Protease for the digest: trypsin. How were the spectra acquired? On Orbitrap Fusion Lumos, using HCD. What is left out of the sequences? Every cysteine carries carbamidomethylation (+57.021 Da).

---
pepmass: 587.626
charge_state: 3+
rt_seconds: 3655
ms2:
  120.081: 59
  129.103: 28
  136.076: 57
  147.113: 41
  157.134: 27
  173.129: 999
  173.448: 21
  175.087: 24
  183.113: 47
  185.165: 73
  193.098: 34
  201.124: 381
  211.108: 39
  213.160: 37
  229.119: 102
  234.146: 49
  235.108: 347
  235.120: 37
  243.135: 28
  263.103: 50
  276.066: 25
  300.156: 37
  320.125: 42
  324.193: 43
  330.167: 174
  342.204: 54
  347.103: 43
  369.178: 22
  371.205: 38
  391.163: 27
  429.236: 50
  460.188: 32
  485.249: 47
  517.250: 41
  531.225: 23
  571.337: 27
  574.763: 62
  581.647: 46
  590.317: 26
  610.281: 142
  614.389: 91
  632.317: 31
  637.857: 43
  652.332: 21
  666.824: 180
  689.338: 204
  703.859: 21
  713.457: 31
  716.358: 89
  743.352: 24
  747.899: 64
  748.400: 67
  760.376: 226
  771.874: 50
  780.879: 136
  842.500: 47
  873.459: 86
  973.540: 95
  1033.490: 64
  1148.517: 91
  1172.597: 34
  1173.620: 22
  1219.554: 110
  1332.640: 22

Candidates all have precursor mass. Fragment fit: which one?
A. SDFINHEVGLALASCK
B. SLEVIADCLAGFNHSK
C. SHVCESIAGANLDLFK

(B)
Series b and y, matched ions: 1 for A, 21 for B and 1 for C.

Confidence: 99%
Peak assignments: 147.113 = y1, 234.146 = y2, 371.205 = y3, 485.249 = y4, 632.317 = y5, 689.338 = y6, 760.376 = y7, 873.459 = y8, 1033.490 = y9, 517.250 = y9 2+, 1148.517 = y10, 574.763 = y10 2+, 1219.554 = y11, 610.281 = y11 2+, 1332.640 = y12, 666.824 = y12 2+, 716.358 = y13 2+, 780.879 = y14 2+, 201.124 = b2, 330.167 = b3, 429.236 = b4, 129.103 = y1-H2O, 743.352 = y7-NH3, 771.874 = y14-H2O 2+, 183.113 = b2-H2O, 173.129 = a2, 185.165 = int. VI-CO, 211.108 = int. EV-H2O, 213.160 = int. VI, 229.119 = int. EV, 243.135 = int. LE, 276.066 = int. DC, 300.156 = int. IAD, 324.193 = int. LEV-H2O, 342.204 = int. LEV, 347.103 = int. ADC, 460.188 = int. IADC, 120.081 = imm F
Apparently also in the isolation window: DFGYTSIMEVPKIEK, 3+, precursor 586.30. Ions: 263.103 = b2, 320.125 = b3, 614.389 = y5, 713.457 = y6, 842.500 = y7, 973.540 = y8